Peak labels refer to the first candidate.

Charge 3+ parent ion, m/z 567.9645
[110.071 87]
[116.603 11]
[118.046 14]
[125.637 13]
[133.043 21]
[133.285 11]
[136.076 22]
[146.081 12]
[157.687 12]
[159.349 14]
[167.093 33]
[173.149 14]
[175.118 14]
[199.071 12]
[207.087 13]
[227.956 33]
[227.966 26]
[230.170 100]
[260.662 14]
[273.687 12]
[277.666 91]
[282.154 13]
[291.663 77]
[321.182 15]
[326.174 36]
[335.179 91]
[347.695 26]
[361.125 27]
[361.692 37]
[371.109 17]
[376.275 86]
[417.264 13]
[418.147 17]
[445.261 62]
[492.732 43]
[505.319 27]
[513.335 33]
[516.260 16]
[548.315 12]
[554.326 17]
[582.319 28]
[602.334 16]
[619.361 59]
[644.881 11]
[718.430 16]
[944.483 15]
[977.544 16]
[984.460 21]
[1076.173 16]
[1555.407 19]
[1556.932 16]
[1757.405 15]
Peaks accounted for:
ion	m/z
y1	376.275
y2	505.319
y3	619.361
y4	718.430
b2	445.261
b3	582.319
b3(2+)	291.663
b4(2+)	335.179
b7	984.460
b7(2+)	492.732
y3-NH3	602.334
y6-H2O	944.483
b4-H2O(2+)	326.174
b5-H2O(2+)	361.692
a2	417.264
a3	554.326
immonium H	110.071
whole tag	230.170
Hits:
1) [+229.1629]-NTHSAEDVNEK[+229.1629] (99%)
Calculated monoisotopic mass: 1700.8735 Da
Matched intensity: 56%
Bond coverage: 7 of 10
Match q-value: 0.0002
Order not fixed by the main ion series: N1-T2, A5-D7

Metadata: Organism: Drosophila melanogaster. The sample: material: embryos; time: 18-24 h after egg laying; extract: anti-HA immunoprecipitation; mixed conditions: BRWD3-HA IP and Oregon-R control IP, 3 replicates each. Proteins were subjected to digestion with trypsin. The spectra come from Orbitrap Fusion, and fragmentation was by HCD.